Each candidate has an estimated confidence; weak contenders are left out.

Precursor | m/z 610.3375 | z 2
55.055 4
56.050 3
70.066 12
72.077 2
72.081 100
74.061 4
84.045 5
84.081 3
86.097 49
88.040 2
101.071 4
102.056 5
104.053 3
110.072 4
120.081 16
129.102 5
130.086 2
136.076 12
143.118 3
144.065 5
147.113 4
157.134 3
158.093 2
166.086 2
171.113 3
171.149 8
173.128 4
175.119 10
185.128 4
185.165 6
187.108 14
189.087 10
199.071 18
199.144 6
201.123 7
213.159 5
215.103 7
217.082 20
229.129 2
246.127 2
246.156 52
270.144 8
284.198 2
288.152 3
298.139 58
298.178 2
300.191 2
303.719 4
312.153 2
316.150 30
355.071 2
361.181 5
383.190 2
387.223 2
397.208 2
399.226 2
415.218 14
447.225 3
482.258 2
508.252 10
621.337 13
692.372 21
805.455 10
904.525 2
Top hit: DTVVLALFDAR (confidence 0.99)
Modifications: none | Calculated mass: 1218.6608 Da | Error: -0.3 ppm | Share of listed intensity explained: 80% | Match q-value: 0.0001 | Precursor neutral mass: 1218.660 Da | Order taken from the database: D1-T2
Assigned peaks:
175.119: y1+
246.156: y2+
361.181: y3+
508.252: y4+
621.337: y5+
692.372: y6+
805.455: y7+
904.525: y8+
217.082: b2+
316.150: b3+
415.218: b4+
158.093: y1-NH3+
229.129: y2-NH3+
199.071: b2-H2O+
298.139: b3-H2O+
397.208: b4-H2O+
88.040: a1+
189.087: a2+
288.152: a3+
387.223: a4+
157.134: LA-CO internal
171.149: VV-CO internal
173.128: TV-CO internal
185.128: LA internal
185.165: VL-CO internal
199.144: VV internal
201.123: TV internal
213.159: VL internal
284.198: VLA internal
300.191: TVV internal
447.225: ALFD internal
72.081: imm. V
74.061: imm. T
86.097: imm. L/I
120.081: imm. F

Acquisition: Taxon: Fructobacillus tropaeoli. Experimental condition: strain: CRL 2034; material: cell-free extract; medium: MRSf; time: 24 h growth; extract: size-exclusion chromatography selenium peak fraction, trypsin digest. Proteins were cut into peptides with trypsin. These are HCD spectra acquired on Q Exactive HF.